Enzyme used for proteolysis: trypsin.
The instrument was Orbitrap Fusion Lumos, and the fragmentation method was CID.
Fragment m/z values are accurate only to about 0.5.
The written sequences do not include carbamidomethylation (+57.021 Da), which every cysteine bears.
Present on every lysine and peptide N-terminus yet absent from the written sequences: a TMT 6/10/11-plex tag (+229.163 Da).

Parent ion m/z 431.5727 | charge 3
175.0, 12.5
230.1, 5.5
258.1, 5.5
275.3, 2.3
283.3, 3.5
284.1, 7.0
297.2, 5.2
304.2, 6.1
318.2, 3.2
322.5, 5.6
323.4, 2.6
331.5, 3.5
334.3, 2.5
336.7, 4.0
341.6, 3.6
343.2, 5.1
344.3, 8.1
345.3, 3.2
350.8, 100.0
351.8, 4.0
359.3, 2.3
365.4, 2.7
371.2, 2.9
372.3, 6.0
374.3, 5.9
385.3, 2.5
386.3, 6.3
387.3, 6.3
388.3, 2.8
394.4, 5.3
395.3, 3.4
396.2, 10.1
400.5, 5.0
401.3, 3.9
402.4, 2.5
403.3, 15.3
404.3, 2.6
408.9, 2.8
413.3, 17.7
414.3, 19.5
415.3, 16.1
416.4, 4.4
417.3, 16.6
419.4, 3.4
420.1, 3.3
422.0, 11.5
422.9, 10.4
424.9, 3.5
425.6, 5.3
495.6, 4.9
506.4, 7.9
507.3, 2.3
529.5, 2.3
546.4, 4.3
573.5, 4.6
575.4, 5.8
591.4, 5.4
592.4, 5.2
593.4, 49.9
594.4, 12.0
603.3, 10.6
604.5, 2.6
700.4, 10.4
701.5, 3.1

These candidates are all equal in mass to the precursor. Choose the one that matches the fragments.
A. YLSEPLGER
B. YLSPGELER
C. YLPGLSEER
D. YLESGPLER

The answer is YLSPGELER, option B. Ion types: b and y; matched: 7 for A, 10 for B, 6 for C and 6 for D.

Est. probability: 99%
Fragment annotation:
- 175.0: y1
- 304.2: y2
- 350.8: y6(2+)
- 417.3: y3
- 506.4: b2
- 507.3: b2 iso1
- 575.4: b3-H2O
- 593.4: b3
- 594.4: b3 iso1
- 603.3: y5
- 604.5: y5 iso1
- 700.4: y6
- 701.5: y6 iso1